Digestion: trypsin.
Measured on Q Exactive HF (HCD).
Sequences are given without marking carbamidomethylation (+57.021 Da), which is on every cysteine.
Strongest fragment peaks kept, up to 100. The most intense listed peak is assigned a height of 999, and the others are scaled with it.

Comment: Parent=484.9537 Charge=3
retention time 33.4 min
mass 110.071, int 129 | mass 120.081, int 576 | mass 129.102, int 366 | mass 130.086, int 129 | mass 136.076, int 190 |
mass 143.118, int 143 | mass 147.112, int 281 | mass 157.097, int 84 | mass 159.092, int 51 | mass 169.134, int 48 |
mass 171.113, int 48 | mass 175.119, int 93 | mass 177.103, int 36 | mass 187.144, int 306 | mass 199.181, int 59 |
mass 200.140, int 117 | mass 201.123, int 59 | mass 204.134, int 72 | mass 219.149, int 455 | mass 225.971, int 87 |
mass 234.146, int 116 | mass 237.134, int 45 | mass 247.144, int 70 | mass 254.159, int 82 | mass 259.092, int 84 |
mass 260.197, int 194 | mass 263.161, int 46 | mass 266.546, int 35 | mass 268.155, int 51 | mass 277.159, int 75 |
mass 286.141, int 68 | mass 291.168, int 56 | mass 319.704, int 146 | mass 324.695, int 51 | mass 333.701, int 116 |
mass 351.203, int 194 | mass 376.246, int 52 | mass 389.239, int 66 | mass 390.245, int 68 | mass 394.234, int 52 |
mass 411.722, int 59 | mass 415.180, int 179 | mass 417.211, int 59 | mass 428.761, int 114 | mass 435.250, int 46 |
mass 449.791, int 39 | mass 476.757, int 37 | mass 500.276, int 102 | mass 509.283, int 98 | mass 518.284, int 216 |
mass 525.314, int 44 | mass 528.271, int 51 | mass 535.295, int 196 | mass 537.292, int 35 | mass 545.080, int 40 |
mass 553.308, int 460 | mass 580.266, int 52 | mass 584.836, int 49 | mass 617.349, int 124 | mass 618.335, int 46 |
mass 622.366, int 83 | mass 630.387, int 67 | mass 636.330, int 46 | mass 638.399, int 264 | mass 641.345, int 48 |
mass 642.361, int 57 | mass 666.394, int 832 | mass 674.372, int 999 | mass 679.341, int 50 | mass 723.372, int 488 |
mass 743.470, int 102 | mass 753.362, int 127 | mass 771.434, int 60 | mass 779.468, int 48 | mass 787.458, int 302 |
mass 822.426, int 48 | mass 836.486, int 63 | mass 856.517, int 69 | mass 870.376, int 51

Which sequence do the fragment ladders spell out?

Neutral precursor mass: 1451.839 Da, from m/z 484.9537 at charge 3+.

y ladder (C-terminus first), start = water + proton (19.018):
y1 147.112: +128.094 = K
y2 260.197: +113.085 = L/I
y3 389.239: +129.042 = E
y4 518.284: +129.045 = E
y5 617.349: +99.065 = V
y6 674.372: +57.023 = G
y7 787.458: +113.086 = L/I
Going from the last y ion to the whole peptide (MH+): 665.39 = a gap of unknown composition

Reading the b ions from the N-terminus, with a proton (1.007) as the start:
b2 254.159: +253.152 = tentatively P + R, order unknown
b 553.308: +299.149 = tentatively L/I + W, order unknown
b 666.394: +113.086 = L/I
b 779.468: +113.074 = L/I
b 836.486: +57.018 = G

That gives <253.152><299.149>LLGVEELK; these steps do not settle the rest. Mass does not tell L from I, so L stands for either.

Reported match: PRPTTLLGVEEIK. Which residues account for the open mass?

253.152 = PR (calculated 253.154)
299.149 = PTT (calculated 299.148)
Whole peptide: calculated 1451.835 Da, measured 1451.839.

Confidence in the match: confident
What each peak is:
147.112,y1
260.197,y2
389.239,y3
518.284,y4
617.349,y5
674.372,y6
787.458,y7
394.234,y7²⁺
254.159,b2
553.308,b5
277.159,b5²⁺
666.394,b6
333.701,b6²⁺
779.468,b7
390.245,b7²⁺
836.486,b8
129.102,y1-H2O
130.086,y1-NH3
500.276,y4-H2O
237.134,b2-NH3
535.295,b5-H2O
268.155,b5-H2O²⁺
324.695,b6-H2O²⁺
525.314,a5
638.399,a6
143.118,int(LG-CO)
157.097,int(GV)
171.113,int(LG)
259.092,int(EE)
286.141,int(GVE)
415.180,int(GVEE)